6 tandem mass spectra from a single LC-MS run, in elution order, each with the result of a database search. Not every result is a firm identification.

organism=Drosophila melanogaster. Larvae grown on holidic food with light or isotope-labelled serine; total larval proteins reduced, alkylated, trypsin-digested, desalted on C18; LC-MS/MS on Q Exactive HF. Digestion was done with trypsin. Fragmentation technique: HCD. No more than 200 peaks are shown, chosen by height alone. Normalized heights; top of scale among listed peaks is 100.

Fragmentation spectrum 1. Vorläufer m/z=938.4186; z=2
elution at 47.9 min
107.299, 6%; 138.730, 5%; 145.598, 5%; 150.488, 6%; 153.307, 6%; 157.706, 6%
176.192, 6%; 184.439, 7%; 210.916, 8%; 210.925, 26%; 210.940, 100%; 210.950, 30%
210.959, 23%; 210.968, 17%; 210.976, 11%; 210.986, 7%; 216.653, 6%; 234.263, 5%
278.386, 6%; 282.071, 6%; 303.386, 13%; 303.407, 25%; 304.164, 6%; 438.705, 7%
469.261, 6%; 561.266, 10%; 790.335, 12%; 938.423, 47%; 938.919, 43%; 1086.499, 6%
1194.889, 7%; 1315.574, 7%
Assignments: y2 (304.164), y4 (561.266), y6 (790.335), precursor^2 (938.423), precursor^2 13C (938.919), b11 (1086.499), b13 (1315.574)
Assignment: RAAQSAASPMDNDQEER (0.60); something else (0.40)

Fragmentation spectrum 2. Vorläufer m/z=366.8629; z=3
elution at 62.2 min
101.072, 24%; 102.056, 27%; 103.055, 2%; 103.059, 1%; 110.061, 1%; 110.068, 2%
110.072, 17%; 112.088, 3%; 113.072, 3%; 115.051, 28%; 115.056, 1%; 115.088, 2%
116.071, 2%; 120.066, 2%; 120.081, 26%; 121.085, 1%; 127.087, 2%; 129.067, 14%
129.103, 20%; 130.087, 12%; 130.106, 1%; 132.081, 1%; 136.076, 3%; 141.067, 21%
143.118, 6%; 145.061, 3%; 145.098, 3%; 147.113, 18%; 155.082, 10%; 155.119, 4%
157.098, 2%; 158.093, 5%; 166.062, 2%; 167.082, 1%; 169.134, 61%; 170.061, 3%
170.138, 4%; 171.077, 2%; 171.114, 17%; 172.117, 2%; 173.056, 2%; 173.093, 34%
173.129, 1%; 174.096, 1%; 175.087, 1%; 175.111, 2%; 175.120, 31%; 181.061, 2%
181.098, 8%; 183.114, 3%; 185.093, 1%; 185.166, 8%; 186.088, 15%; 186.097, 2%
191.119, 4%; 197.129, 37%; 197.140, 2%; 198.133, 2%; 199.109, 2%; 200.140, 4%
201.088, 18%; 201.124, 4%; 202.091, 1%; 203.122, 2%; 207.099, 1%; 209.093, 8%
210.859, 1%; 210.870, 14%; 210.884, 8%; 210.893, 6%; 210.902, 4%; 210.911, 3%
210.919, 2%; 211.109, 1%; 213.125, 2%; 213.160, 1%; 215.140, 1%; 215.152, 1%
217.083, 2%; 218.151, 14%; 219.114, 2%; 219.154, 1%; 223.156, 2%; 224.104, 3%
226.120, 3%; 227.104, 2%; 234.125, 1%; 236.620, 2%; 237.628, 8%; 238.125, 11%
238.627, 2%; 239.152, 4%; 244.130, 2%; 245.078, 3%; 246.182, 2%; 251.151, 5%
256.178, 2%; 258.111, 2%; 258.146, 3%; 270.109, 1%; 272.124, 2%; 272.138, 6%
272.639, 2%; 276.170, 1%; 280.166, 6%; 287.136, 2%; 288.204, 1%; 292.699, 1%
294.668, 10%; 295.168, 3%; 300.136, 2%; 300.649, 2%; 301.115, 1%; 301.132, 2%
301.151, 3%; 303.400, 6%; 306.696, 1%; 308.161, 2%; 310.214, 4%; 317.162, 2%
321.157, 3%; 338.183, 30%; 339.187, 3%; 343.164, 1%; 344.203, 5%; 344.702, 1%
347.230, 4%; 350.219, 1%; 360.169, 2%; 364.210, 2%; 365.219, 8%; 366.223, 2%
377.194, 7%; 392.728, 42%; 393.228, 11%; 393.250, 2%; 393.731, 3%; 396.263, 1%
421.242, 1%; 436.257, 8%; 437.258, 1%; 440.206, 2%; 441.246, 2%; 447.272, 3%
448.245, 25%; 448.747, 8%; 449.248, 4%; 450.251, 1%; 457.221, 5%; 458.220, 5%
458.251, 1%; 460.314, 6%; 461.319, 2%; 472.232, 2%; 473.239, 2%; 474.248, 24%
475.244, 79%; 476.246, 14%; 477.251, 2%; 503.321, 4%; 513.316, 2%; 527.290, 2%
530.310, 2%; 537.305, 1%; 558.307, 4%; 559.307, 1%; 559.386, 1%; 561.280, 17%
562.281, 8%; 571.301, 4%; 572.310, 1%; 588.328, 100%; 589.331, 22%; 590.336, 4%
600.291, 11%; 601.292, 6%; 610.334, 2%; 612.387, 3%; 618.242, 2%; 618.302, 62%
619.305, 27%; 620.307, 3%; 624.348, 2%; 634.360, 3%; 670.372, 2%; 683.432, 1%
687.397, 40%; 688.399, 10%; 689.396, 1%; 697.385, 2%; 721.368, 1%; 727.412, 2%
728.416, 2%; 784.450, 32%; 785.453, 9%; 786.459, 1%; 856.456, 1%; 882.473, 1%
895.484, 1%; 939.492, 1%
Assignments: internal GA-28 (101.072), Imm-E (102.056), Imm-E 13C (103.059), Imm-H (110.072), Imm-R-17 (112.088), b2 (115.051), internal GA (129.067), Imm-Y (136.076), a3 (158.093), internal PV-28 (169.134), internal PV-28 13C (170.138), internal AE-28 (173.093), internal AE-28 13C (174.096), y1 (175.120), internal VI-28 (185.166), b3 (186.088), internal PV (197.129), internal PV 13C (198.133), internal EP-28 (199.109), internal AE (201.088), internal AE 13C (202.091), internal EP-18 (209.093), internal VI (213.160), internal IH-28 (223.156), internal EP (227.104), y3^2 (238.125), y3^2 13C (238.627), internal IH (251.151), internal GAE (258.111), y4^2 (294.668), y4^2 13C (295.168), internal HY (301.132), internal PVI (310.214), y2-17 (321.157), y2 (338.183), y2 13C (339.187), y5^2 (344.203), y5^2 13C (344.702), internal VIH (350.219), y6^2 (392.728), y6^2 13C (393.228), y6^2 13C2 (393.731), internal PVIH (447.272), y7-18^2 (448.245), y7-18^2 13C (448.747), y7-18^2 13C2 (449.248), y3-17 (458.220), y3 (475.244), y3 13C (476.246), y3 13C2 (477.251), y4-17 (571.301), y4-17 13C (572.310), y4 (588.328), y4 13C (589.331), y4 13C2 (590.336), internal PVIHY (610.334), y5-17 (670.372), y5 (687.397), y5 13C (688.399), y5 13C2 (689.396), y6 (784.450), y6 13C (785.453), y6 13C2 (786.459), y7-18 (895.484)
Assignment: GGAEPVIHYR (0.99)
Mods: none | Explained intensity: 59% | Bond coverage: 8 of 9 | Protein match: Probable cytochrome P450 12c1, mitochondrial (Cyp12c1, Q9VVR9)

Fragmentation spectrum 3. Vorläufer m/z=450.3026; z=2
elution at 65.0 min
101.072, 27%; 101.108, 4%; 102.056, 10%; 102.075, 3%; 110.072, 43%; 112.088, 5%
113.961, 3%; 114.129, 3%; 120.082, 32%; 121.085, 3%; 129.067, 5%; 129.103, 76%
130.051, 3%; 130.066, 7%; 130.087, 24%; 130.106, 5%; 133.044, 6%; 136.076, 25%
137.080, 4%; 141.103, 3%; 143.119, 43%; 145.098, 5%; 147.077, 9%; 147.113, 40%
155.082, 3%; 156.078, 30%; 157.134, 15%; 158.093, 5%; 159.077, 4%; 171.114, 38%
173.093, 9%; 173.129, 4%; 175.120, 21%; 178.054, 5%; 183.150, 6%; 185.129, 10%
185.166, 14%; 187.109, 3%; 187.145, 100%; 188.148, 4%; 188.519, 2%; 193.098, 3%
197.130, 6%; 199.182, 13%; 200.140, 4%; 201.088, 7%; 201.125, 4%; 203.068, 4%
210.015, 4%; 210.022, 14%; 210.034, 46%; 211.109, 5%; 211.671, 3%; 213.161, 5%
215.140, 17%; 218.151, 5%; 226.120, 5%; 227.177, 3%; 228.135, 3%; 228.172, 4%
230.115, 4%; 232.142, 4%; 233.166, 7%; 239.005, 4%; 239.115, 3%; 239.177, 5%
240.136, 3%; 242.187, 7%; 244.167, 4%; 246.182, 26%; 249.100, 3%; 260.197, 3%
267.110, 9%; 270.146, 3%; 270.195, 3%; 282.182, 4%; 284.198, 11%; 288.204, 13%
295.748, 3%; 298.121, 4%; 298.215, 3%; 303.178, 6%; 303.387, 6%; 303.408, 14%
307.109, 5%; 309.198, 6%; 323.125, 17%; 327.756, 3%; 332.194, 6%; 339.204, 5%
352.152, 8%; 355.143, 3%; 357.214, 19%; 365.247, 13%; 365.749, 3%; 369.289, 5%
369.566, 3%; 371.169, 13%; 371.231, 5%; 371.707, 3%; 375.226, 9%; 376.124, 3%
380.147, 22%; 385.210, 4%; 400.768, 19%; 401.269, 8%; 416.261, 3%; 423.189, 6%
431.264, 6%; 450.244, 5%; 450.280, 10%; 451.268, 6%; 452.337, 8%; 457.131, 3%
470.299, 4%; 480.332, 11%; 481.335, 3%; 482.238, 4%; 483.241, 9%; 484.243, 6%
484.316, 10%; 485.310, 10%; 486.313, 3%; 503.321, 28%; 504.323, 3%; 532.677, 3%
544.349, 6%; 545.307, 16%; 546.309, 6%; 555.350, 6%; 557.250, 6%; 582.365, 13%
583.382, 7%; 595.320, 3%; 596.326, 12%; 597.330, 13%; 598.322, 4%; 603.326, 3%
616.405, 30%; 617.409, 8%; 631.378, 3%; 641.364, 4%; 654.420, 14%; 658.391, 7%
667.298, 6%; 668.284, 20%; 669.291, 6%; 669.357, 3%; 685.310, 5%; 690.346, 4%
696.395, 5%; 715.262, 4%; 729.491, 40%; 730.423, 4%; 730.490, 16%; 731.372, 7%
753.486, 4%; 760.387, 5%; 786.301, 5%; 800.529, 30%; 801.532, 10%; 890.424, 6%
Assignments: Imm-K (101.108), Imm-E (102.056), y1-18 (129.103), y1-17 (130.087), a2 (143.119), y1 (147.113), b2 (171.114), y2-18 (228.172), y2 (246.182), b3 (284.198), internal ALI (298.215), y3-18 (357.214), y6^2 (365.247), y6^2 13C (365.749), internal IKE (371.231), y3 (375.226), y7^2 (400.768), y7^2 13C (401.269), internal IKEV (470.299), internal LIKE (484.316), y4-18 (485.310), y4-18 13C (486.313), y4 (503.321), y4 13C (504.323), y5 (616.405), y5 13C (617.409), b6 (654.420), y6 (729.491), y6 13C (730.490), b7 (753.486), y7 (800.529), y7 13C (801.532)
Assignment: VALIKEVK (0.99)
Mods: none | Explained intensity: 34% | Bond coverage: 7 of 7 | Protein match: GM03767p (mRpL12, Q9VSR5)

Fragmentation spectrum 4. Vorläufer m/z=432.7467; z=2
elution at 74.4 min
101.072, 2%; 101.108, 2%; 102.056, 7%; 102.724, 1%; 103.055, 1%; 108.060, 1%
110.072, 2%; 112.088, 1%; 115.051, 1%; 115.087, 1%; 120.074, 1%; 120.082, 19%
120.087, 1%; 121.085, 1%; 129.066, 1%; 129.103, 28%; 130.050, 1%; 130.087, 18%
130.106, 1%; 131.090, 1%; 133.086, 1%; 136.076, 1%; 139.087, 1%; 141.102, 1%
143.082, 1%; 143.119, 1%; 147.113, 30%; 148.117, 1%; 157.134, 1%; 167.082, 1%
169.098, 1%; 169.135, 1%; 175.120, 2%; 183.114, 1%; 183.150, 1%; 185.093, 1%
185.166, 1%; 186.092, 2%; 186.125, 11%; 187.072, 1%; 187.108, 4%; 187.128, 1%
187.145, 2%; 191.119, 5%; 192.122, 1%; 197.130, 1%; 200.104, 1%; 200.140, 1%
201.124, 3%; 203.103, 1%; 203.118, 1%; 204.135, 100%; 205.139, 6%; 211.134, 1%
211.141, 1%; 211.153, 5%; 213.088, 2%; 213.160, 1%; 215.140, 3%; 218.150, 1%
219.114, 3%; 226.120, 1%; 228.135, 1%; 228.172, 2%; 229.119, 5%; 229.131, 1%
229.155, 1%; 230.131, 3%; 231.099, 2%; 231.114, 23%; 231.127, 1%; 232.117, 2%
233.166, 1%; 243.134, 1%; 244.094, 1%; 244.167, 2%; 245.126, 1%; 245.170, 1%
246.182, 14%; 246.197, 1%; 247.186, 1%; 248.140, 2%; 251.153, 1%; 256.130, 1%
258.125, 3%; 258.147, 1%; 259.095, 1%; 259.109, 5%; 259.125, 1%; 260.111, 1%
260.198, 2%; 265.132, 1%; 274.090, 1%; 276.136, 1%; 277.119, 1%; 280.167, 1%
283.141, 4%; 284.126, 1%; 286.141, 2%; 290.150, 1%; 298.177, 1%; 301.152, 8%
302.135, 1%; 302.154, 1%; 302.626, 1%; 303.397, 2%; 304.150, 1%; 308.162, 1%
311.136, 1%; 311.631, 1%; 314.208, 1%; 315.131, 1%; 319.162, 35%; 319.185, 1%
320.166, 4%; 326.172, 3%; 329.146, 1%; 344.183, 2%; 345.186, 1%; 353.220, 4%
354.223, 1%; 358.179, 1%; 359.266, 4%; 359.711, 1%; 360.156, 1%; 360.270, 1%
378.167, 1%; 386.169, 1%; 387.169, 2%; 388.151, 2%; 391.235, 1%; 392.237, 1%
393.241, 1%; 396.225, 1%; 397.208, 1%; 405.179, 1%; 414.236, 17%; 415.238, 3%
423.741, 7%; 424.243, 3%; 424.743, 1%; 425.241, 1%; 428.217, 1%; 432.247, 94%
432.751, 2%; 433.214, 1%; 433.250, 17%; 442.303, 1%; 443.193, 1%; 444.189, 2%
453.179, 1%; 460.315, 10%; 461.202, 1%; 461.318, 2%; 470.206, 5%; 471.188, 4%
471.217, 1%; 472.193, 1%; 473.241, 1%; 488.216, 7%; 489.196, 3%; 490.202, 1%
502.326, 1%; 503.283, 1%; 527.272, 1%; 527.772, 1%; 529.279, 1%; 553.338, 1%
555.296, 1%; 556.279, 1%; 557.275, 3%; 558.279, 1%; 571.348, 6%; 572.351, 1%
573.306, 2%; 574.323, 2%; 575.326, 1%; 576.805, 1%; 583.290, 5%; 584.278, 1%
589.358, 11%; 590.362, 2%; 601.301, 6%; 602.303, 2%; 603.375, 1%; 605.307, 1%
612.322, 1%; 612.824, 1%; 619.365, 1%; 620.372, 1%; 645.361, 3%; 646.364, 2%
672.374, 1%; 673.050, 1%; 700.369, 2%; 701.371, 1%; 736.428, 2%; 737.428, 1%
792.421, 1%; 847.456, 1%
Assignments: a1 (101.072), Imm-K (101.108), Imm-E (102.056), Imm-F (120.082), Imm-F 13C (121.085), y1-18 (129.103), y1-17 (130.087), y1-18 13C (130.106), y1-17 13C (131.090), y1 (147.113), y1 13C (148.117), y2-18 (228.172), y2-17 (229.155), y2 (246.182), y2 13C (247.186), a2 (248.140), b2-18 (258.125), b2-17 (259.109), b2-17 13C (260.111), b2 (276.136), internal TIV (314.208), internal ETI-18 (326.172), internal ETI (344.183), internal ETI 13C (345.186), y3 (359.266), y6-18^2 (359.711), internal FET-18 (360.156), y3 13C (360.270), internal FET (378.167), b3-18 (387.169), b3-17 (388.151), b3 (405.179), precursor-18^2 (423.741), precursor-18^2 13C (424.243), precursor-18^2 13C2 (424.743), precursor-18^2 13C3 (425.241), y4-18 (442.303), y4 (460.315), y4 13C (461.318), b4-18 (488.216), b4-17 (489.196), b4-17 13C (490.202), y5-18 (571.348), y5-18 13C (572.351), y5 (589.358), y5 13C (590.362), b5-18 (601.301), b5-18 13C (602.303), b6-18 (700.369), b6-18 13C (701.371), y6 (736.428), y6 13C (737.428)
Assignment: QFETIVK (0.99)
Mods: none | Explained intensity: 32% | Bond coverage: 6 of 6

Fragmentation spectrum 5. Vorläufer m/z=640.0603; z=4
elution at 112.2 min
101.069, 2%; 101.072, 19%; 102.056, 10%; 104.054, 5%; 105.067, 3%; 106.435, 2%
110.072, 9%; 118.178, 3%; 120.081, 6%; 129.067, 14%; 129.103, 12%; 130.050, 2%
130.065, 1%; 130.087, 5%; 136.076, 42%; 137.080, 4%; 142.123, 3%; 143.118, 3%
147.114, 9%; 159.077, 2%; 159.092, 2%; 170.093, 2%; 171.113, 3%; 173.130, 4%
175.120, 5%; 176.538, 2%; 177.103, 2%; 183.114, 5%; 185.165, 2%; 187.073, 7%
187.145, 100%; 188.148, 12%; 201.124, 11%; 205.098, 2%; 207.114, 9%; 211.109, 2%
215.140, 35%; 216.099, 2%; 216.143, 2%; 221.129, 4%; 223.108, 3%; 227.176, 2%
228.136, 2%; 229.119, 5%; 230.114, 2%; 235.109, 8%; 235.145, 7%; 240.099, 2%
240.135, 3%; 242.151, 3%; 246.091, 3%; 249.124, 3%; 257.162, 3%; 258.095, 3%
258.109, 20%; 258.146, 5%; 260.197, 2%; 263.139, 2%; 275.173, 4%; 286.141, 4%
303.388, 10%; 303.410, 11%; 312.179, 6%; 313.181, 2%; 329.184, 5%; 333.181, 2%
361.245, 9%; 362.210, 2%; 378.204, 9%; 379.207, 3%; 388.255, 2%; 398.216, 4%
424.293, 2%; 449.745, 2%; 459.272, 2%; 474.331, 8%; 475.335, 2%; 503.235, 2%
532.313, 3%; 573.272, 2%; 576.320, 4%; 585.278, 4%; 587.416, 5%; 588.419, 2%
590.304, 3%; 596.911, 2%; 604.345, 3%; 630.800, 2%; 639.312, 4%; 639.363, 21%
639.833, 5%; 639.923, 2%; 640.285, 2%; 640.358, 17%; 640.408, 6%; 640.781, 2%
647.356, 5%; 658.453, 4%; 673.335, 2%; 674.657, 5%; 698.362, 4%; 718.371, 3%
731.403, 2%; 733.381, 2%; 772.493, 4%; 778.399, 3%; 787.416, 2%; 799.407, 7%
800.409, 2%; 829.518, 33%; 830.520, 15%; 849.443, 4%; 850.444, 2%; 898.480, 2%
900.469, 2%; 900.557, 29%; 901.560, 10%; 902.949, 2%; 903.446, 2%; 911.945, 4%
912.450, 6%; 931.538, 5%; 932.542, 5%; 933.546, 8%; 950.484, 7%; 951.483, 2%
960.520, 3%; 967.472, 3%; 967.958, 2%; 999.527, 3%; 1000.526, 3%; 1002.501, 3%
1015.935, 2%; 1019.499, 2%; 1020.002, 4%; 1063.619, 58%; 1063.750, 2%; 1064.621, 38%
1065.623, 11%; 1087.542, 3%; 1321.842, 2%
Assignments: a2 (101.072), Imm-E (102.056), Imm-M (104.054), Imm-H (110.072), b2 (129.067), y1-18 (129.103), y1-17 (130.087), Imm-Y (136.076), Imm-Y 13C (137.080), y1 (147.114), Imm-W (159.092), a3 (230.114), b3-18 (240.099), y2-18 (257.162), b3 (258.109), y2-17 (258.146), y2 (275.173), internal GEV (286.141), internal HQL (379.207), y3 (388.255), y5 (576.320), y6 (647.356), y13^2 (733.381), y7 (778.399), y8 (849.443), y8 13C (850.444), y16-18^2 (902.949), y16-18^2 13C (903.446), y16^2 (911.945), y16^2 13C (912.450), y9 (950.484), y9 13C (951.483), y17-17^2 (967.472), y18^2 (1019.499), y18^2 13C (1020.002), y10 (1087.542)
Assignment: AGEVYSQGNWHQLHTAMAGMLQK (0.99)
Mods: none | Explained intensity: 24% | Bond coverage: 14 of 22 | Protein match: 5'-nucleotidase domain-containing protein 1 (Nt5a, Q961B3)
Looks chimeric with: TIYAGNAILTLK (2+, m/z 639.38): b2 (215.140), y2 (260.197), y3 (361.245), b3 (378.204), y4 (474.331), y5 (587.416), y6 (658.453), y7 (772.493), y8 (829.518), y9 (900.557), y10 (1063.619)

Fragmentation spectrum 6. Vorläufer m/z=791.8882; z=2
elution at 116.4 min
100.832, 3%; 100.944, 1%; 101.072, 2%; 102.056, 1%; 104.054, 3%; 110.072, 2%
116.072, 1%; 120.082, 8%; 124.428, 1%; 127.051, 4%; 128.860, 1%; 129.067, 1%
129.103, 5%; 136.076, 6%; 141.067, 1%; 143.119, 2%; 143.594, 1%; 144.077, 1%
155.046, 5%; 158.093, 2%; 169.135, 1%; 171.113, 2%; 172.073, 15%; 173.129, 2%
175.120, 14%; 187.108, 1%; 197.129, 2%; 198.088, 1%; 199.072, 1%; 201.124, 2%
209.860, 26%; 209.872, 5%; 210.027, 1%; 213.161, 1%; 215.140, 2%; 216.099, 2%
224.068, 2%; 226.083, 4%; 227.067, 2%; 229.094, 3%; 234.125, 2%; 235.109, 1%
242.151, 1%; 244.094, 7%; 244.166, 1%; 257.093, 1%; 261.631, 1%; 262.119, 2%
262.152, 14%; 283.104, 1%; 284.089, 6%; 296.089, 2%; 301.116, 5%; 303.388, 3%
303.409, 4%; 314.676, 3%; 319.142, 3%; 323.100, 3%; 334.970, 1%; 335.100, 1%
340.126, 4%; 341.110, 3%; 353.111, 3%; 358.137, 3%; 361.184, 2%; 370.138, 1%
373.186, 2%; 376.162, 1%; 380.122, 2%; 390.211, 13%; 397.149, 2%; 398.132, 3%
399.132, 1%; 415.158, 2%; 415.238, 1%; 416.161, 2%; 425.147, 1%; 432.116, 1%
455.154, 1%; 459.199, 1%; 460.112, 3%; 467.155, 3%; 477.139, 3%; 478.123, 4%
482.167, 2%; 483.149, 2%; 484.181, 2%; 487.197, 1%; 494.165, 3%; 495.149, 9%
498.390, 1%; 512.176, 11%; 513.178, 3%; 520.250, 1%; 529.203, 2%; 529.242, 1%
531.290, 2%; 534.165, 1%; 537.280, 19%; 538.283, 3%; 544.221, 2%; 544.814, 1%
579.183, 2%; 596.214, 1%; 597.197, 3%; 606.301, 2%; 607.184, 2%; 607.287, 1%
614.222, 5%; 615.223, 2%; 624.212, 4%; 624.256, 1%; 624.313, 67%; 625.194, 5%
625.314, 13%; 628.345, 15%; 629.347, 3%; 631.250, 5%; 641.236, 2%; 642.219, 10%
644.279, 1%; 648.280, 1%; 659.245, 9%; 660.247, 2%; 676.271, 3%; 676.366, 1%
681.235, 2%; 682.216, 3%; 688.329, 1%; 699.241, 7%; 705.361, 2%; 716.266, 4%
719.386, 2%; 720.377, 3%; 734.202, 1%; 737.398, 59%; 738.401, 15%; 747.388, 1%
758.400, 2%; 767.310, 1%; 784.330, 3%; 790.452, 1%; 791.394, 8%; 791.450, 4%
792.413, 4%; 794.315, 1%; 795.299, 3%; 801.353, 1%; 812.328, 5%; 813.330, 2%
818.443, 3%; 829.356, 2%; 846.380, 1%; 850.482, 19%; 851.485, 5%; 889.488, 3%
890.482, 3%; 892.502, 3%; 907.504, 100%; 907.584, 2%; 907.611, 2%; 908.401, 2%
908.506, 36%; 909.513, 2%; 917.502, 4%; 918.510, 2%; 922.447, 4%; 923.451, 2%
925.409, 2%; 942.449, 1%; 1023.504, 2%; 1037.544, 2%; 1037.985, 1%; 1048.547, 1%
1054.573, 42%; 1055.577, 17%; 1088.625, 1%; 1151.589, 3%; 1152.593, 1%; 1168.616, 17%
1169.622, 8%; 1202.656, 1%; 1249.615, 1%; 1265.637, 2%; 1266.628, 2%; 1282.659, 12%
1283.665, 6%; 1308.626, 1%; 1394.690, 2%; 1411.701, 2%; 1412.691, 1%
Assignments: Imm-Q (101.072), Imm-E (102.056), Imm-F (120.082), internal GL-28 (143.119), a2 (144.077), b2-17 (155.046), y1-17 (158.093), internal GL (171.113), b2 (172.073), internal LS-28 (173.129), y1 (175.120), internal QS-18 (198.088), internal LS (201.124), internal QS (216.099), internal NE-18 (226.083), internal NN (229.094), internal NF-28 (234.125), internal SF (235.109), internal NE (244.094), internal NF (262.119), y2 (262.152), b3-18 (283.104), b3-17 (284.089), b3 (301.116), internal NFG (319.142), internal NEN-18 (340.126), internal NEN (358.137), y3-17 (373.186), internal NNF (376.162), y3 (390.211), b4-18 (397.149), b4-17 (398.132), b4-17 13C (399.132), b4 (415.158), b5-17 (512.176), b5-17 13C (513.178), y4-17 (520.250), b5 (529.203), y4 (537.280), y4 13C (538.283), y5-18 (606.301), y5-17 (607.287), y5 (624.313), y5 13C (625.314), a6 (648.280), b6-17 (659.245), b6-17 13C (660.247), b6 (676.271), b7-17 (716.266), y6-18 (719.386), y6-17 (720.377), y6 (737.398), y6 13C (738.401), b8-17 (829.356), b8 (846.380), y7 (850.482), y7 13C (851.485), y8-18 (889.488), y8-17 (890.482), y8 (907.504), y9-17 (1037.544), y9 (1054.573), y9 13C (1055.577), y10-17 (1151.589), y10-17 13C (1152.593), y10 (1168.616), y10 13C (1169.622), y11-17 (1265.637), y11 (1282.659), y11 13C (1283.665), y12 (1411.701)
Assignment: GNENNFGLLSFQSR (0.99)
Mods: none | Explained intensity: 63% | Bond coverage: 12 of 13 | Protein match: GH05406p (mRpS30, Q9VXP3)